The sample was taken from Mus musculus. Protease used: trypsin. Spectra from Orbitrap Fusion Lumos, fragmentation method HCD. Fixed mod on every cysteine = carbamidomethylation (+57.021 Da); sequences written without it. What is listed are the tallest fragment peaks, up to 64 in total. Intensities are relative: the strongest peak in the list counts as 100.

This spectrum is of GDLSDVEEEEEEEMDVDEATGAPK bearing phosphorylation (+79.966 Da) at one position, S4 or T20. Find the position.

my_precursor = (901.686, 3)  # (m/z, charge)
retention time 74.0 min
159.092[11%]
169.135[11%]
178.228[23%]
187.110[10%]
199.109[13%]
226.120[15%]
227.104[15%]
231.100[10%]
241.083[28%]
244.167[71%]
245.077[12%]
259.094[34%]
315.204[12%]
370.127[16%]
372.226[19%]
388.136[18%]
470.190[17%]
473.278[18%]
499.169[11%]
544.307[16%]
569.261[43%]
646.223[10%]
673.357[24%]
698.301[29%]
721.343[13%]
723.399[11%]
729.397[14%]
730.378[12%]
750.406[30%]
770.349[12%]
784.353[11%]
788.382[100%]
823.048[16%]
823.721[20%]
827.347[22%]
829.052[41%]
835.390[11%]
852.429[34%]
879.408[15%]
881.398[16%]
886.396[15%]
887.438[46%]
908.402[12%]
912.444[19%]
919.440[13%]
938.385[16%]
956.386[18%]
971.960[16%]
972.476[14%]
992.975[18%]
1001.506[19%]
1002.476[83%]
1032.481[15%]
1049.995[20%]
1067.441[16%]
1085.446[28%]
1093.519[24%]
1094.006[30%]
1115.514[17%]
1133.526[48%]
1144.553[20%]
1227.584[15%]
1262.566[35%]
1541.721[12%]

Placement on S4 fits y8 at 788.382, y10 at 1002.476 and y11 at 1133.526; placement on T20 does not. The site turns out to be S4: GDLS(ph)DVEEEEEEEMDVDEATGAPK.

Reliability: 0.99
Peak labels: 244.167 [y2] | 315.204 [y3] | 372.226 [y4] | 473.278 [y5] | 544.307 [y6] | 673.357 [y7] | 788.382 [y8] | 887.438 [y9] | 1002.476 [y10] | 1133.526 [y11] | 1262.566 [y12] | 1115.514 [y11-H2O] | 470.190 [b5-H3PO4] | 569.261 [b6-H3PO4] | 698.301 [b7-H3PO4] | 827.347 [b8-H3PO4] | 956.386 [b9-H3PO4] | 1085.446 [b10-H3PO4] | 226.120 [int. GAP] | 231.100 [int. EE-CO] | 241.083 [int. EE-H2O] | 245.077 [int. DE] | 259.094 [int. EE] | 370.127 [int. EEE-H2O] | 388.136 [int. EEE]